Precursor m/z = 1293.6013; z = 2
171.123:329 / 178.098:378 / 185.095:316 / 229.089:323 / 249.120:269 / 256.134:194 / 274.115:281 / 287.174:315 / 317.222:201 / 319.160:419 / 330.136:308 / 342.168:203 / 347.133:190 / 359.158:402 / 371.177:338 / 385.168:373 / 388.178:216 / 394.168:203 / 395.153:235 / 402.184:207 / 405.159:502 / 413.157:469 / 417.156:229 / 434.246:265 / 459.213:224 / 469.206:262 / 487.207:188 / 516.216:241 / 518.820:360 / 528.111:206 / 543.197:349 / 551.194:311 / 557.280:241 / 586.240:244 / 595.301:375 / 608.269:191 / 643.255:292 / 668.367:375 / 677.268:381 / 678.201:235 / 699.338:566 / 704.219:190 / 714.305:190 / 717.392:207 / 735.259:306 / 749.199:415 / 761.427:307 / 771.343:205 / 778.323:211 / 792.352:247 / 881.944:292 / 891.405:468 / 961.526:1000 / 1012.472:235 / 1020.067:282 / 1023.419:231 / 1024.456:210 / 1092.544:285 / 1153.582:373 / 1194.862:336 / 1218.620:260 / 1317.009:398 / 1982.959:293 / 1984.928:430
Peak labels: no ion series assigned
Call: not identified
Observed mass: 2585.188 Da

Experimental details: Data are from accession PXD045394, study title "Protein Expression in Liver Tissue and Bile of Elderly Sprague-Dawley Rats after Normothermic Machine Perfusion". The analysed material came from Rattus norvegicus. Sample details: strain: Sprague-Dawley; material: liver tissue. Digestion of the proteins employed trypsin. These spectra were measured on impact II.